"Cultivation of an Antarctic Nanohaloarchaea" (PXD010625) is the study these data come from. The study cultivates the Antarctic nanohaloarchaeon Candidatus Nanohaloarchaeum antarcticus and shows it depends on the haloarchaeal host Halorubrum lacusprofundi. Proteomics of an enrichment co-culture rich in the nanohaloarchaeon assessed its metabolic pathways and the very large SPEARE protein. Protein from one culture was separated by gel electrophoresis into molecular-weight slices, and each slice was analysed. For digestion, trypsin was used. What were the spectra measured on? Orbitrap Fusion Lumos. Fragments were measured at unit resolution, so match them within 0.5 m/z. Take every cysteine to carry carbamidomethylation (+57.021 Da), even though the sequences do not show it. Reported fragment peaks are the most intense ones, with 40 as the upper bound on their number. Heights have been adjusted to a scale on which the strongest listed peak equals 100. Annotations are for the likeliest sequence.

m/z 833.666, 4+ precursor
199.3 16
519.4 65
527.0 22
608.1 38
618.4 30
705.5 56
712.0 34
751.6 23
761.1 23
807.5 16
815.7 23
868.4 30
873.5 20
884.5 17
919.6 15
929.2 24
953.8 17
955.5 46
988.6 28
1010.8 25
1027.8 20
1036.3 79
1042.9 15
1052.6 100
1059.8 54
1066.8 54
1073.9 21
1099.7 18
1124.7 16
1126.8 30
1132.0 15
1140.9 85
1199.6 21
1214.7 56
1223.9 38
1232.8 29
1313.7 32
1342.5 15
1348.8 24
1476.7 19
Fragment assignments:
y5: 519.4
y6 +V: 618.4
y7 +S: 705.5
y8 +Y: 868.4
y9 +S: 955.5
y10 +P: 1052.6
y10^2: 527.0
y11 +F: 1199.6
y12 +N: 1313.7
y13 +Y: 1476.7
y14^2 +H: 807.5
y18^2: 1059.8
y27^3: 1036.3
y28^3 +I: 1073.9
b8: 884.5
b10 +SK: 1099.7
b11 +D: 1214.7
b11^2: 608.1
b18^2: 1066.8
b18^3: 712.0
b19^2 +F: 1140.9
b19^3: 761.1
b21^2 +PS: 1232.8
b16-H2O^2: 919.6
b23-H2O^2: 1348.8
a2: 199.3
b19-H2O^2 or b19-NH3^2: 1132.0
Suggested sequence: LIDSLRGESKDPFLFHYNFPSYSVGETGR
Est. probability: 99%
Monoisotopic mass: 3330.6309 Da
Intensity explained: 78%
Backbone bonds with an ion: 15 of 28
Measured neutral mass: 3330.635 Da
Stretches of unproven order: D3-E8, S9-K10, P12-F15, G25-R29